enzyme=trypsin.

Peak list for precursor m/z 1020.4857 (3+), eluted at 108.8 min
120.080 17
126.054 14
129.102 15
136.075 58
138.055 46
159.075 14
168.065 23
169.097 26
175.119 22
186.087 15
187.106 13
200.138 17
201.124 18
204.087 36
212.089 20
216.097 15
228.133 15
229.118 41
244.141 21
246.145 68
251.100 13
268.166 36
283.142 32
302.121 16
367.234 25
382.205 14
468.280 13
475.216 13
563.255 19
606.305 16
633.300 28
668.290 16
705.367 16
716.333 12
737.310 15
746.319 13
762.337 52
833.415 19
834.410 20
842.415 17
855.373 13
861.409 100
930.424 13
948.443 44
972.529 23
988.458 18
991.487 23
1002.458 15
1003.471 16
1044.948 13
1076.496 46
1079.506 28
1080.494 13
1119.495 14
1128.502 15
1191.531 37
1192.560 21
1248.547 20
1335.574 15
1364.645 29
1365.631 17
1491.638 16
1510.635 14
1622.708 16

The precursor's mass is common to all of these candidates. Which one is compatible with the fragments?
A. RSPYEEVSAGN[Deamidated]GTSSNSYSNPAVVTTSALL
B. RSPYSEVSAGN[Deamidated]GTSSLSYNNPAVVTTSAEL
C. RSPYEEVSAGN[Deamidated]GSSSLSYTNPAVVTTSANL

The answer is C. b and y ions matched to peaks: 9 for A, 2 for B and 17 for C.

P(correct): 99%
Interpreted peaks: y(2) at 246.145 | y(6) at 606.305 | y(7) at 705.367 | y(10) at 972.529 | b(2) at 244.141 | b(5) at 633.300 | b(6) at 762.337 | b(7) at 861.409 | b(8) at 948.443 | b(10) at 1076.496 | b(11) at 1191.531 | b(12) at 1248.547 | b(13) at 1335.574 | b(13)²⁺ at 668.290 | b(16) at 1622.708 | b(17)²⁺ at 855.373 | b(22)²⁺ at 1128.502 | y(2)-H2O at 228.133 | y(2)-NH3 at 229.118 | b(8)-H2O at 930.424 | b(9)-NH3 at 1002.458 | b(15)-H2O at 1491.638 | b(15)-H2O²⁺ at 746.319 | b(22)-H2O²⁺ at 1119.495 | a(7) at 833.415 | internal SA at 159.075 | internal PA at 169.097 | internal AN at 186.087 | internal VS at 187.106 | internal SL at 201.124 | internal TN at 216.097 | internal SY at 251.100 | internal PAV at 268.166 | internal PAVV at 367.234 | internal NPAV at 382.205 | internal PAVVT at 468.280 | Imm-Y at 136.075